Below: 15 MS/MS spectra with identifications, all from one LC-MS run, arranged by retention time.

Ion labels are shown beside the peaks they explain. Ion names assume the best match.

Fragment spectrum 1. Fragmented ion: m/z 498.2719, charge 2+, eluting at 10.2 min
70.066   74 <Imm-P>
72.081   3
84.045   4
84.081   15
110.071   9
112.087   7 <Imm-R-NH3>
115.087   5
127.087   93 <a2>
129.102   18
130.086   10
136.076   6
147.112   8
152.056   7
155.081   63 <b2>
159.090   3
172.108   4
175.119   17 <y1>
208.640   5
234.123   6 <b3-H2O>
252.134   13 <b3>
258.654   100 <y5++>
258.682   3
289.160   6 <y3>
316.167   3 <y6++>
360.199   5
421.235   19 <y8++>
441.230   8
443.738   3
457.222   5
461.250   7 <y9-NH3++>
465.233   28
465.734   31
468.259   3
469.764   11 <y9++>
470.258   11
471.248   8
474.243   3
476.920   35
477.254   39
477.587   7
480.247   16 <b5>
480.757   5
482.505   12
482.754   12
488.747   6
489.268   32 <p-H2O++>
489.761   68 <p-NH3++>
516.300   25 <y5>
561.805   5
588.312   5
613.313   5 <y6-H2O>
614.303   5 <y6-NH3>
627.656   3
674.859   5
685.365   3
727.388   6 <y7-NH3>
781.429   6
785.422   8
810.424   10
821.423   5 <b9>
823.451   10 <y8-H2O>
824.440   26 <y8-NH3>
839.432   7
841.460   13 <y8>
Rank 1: GPPLDGR[Methyl]GGR, 99%
Formula: C41H70N16O13
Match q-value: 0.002
From protein: Cleavage stimulation factor subunit 2 (CSTF2, P33240)

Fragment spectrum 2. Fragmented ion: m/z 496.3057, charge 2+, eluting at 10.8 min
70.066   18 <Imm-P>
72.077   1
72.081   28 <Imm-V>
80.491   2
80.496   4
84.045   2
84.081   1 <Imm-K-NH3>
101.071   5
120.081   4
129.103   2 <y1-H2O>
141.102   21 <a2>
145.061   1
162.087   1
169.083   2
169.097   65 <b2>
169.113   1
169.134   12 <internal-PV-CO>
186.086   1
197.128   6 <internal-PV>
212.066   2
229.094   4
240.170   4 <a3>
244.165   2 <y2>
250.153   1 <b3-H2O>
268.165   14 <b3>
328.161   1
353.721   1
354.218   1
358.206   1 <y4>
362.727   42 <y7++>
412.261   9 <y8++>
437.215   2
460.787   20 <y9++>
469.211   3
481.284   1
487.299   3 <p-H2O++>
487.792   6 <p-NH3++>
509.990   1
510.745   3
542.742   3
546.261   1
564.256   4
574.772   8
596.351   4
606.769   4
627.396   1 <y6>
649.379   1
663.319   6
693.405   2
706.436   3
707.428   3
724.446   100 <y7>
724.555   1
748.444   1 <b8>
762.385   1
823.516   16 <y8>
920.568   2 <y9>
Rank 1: APVPVR[Methyl]GGPK, 99%
Formula: C45H78N14O11
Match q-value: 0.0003
From protein: Interleukin enhancer-binding factor 3 (ILF3, Q12906)

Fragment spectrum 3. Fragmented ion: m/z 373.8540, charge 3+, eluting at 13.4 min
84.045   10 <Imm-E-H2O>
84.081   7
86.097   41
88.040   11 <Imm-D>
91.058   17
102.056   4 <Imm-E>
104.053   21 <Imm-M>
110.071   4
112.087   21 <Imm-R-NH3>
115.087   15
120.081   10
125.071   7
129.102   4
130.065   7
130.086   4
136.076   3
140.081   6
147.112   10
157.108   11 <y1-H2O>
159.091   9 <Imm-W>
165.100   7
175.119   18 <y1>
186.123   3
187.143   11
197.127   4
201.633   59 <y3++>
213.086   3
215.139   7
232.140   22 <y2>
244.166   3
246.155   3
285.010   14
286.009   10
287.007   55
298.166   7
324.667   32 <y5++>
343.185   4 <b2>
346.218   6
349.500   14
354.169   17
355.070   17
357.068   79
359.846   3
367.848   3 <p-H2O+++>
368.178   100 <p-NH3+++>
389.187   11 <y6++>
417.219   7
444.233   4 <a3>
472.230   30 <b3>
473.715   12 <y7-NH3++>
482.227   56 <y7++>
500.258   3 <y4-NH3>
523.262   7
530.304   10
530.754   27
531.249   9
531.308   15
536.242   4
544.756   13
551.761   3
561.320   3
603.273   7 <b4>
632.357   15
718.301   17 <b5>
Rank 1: RWEMDR[Methyl]GR, 99%
Formula: C46H74N18O13S
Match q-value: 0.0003
From protein: Suppressor of SWI4 1 homolog (PPAN, Q9NQ55)

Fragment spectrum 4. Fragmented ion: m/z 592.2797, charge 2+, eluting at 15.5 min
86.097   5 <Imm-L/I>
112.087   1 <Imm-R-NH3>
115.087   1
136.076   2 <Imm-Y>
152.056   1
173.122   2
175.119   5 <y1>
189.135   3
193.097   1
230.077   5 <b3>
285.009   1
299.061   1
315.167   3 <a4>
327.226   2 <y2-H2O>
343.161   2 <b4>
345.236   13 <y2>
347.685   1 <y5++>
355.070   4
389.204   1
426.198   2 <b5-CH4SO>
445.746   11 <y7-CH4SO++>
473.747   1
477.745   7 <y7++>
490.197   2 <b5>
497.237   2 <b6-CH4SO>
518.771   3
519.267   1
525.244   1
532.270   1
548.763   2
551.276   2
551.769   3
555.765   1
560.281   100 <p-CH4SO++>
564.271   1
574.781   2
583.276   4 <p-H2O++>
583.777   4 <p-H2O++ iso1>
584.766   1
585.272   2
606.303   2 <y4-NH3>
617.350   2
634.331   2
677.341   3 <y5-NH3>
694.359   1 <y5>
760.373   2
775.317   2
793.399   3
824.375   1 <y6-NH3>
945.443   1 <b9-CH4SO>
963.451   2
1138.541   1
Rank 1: GGDLM[Oxidation]AYDR[Methyl]R, 95%
Formula: C48H78N16O17S
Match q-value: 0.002
From protein: Heterogeneous nuclear ribonucleoprotein K (HNRNPK, P61978)

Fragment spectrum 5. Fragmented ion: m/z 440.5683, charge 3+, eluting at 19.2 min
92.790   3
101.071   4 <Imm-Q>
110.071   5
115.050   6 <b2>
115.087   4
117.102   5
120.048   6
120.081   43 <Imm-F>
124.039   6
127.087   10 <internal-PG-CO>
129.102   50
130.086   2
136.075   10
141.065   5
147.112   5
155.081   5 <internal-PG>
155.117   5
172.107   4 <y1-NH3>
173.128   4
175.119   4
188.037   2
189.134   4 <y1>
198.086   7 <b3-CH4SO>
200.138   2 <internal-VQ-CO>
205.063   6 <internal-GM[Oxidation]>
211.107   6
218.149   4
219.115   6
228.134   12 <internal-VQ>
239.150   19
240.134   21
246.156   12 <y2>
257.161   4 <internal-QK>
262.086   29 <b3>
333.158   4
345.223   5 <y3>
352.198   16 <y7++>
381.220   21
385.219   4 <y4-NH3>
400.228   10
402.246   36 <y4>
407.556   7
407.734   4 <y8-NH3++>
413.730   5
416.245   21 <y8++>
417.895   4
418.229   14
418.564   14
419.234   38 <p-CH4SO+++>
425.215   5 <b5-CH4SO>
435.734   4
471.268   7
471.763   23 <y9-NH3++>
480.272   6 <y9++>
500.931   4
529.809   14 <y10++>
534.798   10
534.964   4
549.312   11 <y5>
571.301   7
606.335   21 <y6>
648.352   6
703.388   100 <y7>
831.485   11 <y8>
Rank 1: GGM[Oxidation]VQKPGFGVGR[Methyl], 99%
Formula: C57H94N18O16S
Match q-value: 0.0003
From protein: Ras GTPase-activating protein-binding protein 1 (G3BP1, Q13283)

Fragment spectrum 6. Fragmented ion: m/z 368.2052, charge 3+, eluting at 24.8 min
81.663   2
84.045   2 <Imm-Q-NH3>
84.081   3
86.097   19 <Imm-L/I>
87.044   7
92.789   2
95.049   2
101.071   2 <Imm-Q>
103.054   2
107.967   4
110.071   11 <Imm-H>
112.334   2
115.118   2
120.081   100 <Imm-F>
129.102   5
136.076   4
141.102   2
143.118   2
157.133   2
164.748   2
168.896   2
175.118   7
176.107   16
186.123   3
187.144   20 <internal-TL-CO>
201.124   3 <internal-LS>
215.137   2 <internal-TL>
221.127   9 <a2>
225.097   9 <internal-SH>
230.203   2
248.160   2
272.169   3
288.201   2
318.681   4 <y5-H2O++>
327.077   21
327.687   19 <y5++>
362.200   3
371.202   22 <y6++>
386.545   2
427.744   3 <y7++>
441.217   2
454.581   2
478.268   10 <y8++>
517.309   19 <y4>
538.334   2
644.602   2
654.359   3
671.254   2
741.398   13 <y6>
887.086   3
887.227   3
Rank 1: FTLSHSQLR[Methyl], 98%
Formula: C49H79N15O14
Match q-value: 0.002
From protein: E1A-binding protein p400 (EP400, Q96L91)

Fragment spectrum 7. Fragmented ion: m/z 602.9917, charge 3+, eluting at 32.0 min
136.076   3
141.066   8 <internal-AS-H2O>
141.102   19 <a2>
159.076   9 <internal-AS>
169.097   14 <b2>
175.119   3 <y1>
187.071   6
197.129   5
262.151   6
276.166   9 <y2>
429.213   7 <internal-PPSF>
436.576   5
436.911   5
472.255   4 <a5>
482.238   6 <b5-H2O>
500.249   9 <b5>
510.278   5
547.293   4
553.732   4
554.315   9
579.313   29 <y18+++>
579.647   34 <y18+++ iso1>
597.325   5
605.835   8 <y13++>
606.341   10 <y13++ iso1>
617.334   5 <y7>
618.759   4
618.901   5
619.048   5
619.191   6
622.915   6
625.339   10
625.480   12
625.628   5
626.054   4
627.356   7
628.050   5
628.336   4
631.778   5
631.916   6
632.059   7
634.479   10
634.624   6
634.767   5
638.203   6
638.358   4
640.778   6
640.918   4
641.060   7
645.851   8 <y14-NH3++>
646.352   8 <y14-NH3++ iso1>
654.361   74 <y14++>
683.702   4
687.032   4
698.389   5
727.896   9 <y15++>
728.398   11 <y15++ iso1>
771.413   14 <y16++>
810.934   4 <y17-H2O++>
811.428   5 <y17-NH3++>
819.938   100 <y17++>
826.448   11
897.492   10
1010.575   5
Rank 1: APPSFPPPAASR[Methyl]GGLGGTR, 90%
Formula: C80H127N25O23
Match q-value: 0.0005
From protein: Isoform 2 of Antigen peptide transporter 1 (TAP1, Q03518-2)

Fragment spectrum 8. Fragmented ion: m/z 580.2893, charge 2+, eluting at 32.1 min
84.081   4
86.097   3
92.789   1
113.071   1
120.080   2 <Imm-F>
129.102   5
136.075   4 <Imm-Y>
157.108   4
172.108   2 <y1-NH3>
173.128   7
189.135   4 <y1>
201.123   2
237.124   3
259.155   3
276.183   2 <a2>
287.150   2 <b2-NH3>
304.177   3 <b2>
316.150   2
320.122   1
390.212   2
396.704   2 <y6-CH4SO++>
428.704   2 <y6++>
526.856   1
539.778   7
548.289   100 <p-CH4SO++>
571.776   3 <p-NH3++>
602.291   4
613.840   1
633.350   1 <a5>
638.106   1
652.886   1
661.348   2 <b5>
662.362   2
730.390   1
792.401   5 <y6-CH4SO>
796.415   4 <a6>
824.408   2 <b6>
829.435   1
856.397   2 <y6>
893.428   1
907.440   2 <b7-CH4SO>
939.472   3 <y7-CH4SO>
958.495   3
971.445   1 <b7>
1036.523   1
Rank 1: RFPPYYM[Oxidation]R[Methyl], 90%
Formula: C55H78N14O12S
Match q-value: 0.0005
From protein: Y-box-binding protein 1 (YBX1, P67809)

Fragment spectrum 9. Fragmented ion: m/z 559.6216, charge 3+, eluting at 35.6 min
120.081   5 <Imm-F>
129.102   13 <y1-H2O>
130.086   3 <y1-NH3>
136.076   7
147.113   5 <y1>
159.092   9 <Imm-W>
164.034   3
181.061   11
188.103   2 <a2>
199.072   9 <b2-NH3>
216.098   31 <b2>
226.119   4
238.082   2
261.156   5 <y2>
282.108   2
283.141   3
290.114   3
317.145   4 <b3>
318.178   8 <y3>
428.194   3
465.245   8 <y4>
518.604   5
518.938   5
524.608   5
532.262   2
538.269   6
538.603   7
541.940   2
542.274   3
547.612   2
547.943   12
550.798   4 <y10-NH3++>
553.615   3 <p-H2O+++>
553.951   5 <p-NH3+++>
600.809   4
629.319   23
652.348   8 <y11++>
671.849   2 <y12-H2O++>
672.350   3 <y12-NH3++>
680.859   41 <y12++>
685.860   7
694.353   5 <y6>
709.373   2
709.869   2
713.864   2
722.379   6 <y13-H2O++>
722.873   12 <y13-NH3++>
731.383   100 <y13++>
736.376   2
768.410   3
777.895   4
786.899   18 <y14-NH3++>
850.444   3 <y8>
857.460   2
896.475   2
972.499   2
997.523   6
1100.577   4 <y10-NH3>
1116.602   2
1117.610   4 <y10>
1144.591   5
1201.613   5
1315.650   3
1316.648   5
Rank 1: SQTGWPR[Methyl]GVTQFGNK, 99%
Formula: C74H113N23O22
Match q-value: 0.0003
From protein: Cleavage and polyadenylation specificity factor subunit 5 (NUDT21, O43809)

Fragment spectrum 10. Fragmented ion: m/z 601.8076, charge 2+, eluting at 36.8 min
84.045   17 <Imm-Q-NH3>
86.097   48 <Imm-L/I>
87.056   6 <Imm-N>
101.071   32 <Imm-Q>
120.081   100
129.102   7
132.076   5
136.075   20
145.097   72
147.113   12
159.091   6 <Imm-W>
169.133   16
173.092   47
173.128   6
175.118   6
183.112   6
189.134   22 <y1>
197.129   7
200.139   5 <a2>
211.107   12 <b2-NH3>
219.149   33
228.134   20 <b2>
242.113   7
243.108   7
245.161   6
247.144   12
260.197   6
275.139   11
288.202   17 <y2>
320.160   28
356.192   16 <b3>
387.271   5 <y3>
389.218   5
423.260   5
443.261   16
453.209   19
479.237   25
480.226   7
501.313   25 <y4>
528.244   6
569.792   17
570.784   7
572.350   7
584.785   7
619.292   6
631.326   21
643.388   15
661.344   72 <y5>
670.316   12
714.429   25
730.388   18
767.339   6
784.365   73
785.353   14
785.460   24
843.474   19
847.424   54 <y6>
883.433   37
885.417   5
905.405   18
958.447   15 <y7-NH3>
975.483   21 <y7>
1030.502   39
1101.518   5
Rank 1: LNQWC[Carbamidomethyl]NVVR[Methyl], 99%
Formula: C52H83N17O14S
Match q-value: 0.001
From protein: Bifunctional glutamate/proline--tRNA ligase (EPRS1, P07814)

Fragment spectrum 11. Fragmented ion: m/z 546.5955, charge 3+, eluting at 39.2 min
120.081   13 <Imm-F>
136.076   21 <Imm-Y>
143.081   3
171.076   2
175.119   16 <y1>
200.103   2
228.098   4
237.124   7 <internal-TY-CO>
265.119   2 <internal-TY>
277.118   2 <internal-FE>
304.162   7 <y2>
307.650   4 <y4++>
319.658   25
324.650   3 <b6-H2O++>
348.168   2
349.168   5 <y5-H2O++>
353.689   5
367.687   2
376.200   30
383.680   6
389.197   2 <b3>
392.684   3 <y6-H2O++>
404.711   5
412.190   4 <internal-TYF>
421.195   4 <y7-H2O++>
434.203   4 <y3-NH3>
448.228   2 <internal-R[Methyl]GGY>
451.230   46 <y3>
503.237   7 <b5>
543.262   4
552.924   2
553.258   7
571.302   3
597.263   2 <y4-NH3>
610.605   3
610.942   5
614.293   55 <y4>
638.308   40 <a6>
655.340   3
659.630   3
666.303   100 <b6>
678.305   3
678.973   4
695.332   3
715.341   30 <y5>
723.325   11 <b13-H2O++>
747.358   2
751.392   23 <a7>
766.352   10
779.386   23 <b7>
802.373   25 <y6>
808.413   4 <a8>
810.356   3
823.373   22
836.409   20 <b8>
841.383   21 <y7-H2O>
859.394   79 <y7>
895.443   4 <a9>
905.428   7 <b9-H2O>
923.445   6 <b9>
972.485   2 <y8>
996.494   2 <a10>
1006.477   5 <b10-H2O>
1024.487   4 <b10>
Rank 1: SMR[Methyl]GGYIGSTYFER, 99%
Formula: C72H108N20O22S
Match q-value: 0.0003
From protein: NEDD8-conjugating enzyme Ubc12 (UBE2M, P61081)

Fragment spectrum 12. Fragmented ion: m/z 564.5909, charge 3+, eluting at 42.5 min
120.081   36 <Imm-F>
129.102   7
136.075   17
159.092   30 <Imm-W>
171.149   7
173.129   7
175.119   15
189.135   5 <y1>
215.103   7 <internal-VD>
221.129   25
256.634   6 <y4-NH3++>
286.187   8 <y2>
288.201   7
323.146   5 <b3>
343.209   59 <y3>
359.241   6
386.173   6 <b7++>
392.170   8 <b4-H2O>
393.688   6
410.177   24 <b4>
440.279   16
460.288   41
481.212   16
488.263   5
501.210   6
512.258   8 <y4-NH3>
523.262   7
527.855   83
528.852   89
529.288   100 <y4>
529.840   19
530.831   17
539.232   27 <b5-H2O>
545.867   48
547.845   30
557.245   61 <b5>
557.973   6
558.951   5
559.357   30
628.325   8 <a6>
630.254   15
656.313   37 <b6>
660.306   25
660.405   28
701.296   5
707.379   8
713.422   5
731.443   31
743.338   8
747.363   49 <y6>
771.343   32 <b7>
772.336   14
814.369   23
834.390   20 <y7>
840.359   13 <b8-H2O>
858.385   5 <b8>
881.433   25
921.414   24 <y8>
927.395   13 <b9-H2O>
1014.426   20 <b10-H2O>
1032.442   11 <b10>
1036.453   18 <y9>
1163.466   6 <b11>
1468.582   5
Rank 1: HGQSFVDSSSMWGPR[Methyl], 99%
Formula: C73H106N22O23S
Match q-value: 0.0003
From protein: Chromodomain-helicase-DNA-binding protein 7 (CHD7, Q9P2D1)
Probably co-isolated: FSHEEIAM[Oxidation]ATVTALR/3 at m/z 564.62, with y1 175.119, y2 288.201, y3 359.241, y4 460.288, b4 501.210, y5 559.357, b5 630.254, y6 660.405, y7 731.443, b6 743.338, b7 814.369

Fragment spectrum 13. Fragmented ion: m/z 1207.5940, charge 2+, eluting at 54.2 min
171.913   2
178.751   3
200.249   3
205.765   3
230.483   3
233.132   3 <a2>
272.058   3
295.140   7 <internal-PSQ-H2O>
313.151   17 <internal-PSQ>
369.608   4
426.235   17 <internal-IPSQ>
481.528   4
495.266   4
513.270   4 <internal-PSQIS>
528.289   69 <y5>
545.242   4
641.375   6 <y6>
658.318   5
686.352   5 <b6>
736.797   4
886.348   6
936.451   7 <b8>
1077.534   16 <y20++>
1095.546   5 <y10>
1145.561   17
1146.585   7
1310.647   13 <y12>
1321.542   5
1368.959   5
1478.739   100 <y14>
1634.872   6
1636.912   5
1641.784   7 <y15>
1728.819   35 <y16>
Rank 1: M[Oxidation]IPSQISYPASQGAYYIPGQGR[Methyl], 90%
Formula: C108H164N28O33S
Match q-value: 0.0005
From protein: Eukaryotic translation initiation factor 4 gamma 1 (EIF4G1, Q04637)

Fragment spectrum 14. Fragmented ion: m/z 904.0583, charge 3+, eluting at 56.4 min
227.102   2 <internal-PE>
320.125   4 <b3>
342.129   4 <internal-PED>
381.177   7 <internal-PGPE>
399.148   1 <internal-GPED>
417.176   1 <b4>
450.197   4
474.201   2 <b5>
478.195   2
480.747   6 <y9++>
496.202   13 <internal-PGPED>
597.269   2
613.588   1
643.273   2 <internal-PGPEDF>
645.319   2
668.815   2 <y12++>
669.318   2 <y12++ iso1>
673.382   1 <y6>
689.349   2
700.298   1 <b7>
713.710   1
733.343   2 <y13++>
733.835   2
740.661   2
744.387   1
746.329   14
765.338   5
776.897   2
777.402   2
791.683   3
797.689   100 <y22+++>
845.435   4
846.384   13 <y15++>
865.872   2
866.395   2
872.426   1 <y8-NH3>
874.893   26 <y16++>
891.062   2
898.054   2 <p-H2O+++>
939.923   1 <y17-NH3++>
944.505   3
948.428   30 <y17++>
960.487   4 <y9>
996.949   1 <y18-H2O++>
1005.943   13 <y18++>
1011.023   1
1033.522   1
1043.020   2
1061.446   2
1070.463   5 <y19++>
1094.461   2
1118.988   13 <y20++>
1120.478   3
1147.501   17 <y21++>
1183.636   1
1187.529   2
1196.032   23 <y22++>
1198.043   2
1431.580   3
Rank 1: DGFPGPEDFGPEENFDASEEAAR[Methyl]GR, 90%; alternatively DGFPGPEDFGPEENFDASEEAARGR[Methyl], 10%
Formula: C116H164N32O44
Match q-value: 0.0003
From protein: pre-mRNA 3' end processing protein WDR33 (WDR33, Q9C0J8)

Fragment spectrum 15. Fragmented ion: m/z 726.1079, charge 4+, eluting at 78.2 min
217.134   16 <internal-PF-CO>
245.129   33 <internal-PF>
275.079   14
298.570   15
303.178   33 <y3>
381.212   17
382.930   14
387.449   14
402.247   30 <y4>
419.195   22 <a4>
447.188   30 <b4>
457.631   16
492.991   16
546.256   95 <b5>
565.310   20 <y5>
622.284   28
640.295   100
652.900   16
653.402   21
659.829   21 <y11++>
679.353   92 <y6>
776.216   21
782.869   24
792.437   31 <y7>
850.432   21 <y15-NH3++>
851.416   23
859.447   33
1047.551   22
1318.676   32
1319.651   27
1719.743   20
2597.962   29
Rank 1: SDPFVPPAASSEPLSTPWNELNYVGGR[Methyl], 90%
Formula: C131H193N33O42
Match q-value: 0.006
From protein: A-kinase anchor protein 8 (AKAP8, O43823)

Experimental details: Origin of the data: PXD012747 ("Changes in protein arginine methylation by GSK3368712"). The sample was taken from Homo sapiens. The digesting enzyme was trypsin. For these spectra the fragmentation method was HCD.